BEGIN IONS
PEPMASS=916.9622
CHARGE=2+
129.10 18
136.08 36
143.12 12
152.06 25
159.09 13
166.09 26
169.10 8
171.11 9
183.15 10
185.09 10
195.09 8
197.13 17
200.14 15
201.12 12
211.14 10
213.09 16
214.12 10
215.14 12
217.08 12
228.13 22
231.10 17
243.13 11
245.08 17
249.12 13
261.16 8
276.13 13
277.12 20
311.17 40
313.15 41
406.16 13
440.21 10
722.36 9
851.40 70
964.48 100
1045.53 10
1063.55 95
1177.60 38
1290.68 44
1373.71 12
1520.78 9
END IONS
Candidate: HGITQANELVNLTEFF (very high, 99%)
Modifications: none | Protein: Exportin-2 (Cse1l, Q9ERK4) | Location: 446-461 | Order taken from the database: H1-G2, I3-N7, T13-E14
Peak labels: 143.12 is GI-CO internal, 166.09 is y1+, 171.11 is GI internal, 195.09 is b2+, 197.13 is IT-H2O internal, 200.14 is NL-CO internal, 214.12 is VN internal, 215.14 is IT internal, 228.13 is NL internal, 243.13 is EL internal, 249.12 is EF-CO internal, 277.12 is EF internal, 313.15 is y2+, 722.36 is b7+, 851.40 is b8+, 964.48 is b9+, 1045.53 is b10-H2O+, 1063.55 is b10+, 1177.60 is b11+, 1290.68 is b12+, 1373.71 is b13-H2O+, 1520.78 is b14+

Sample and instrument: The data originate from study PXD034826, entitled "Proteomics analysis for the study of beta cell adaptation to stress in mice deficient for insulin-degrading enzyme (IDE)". Organism of origin: Mus musculus. Conditions of this sample: strain: NOD; material: pancreatic islets. The protein sample was treated with trypsin for digestion. Data were collected on timsTOF. Charge deconvolution was applied to those fragments whose charge was readable.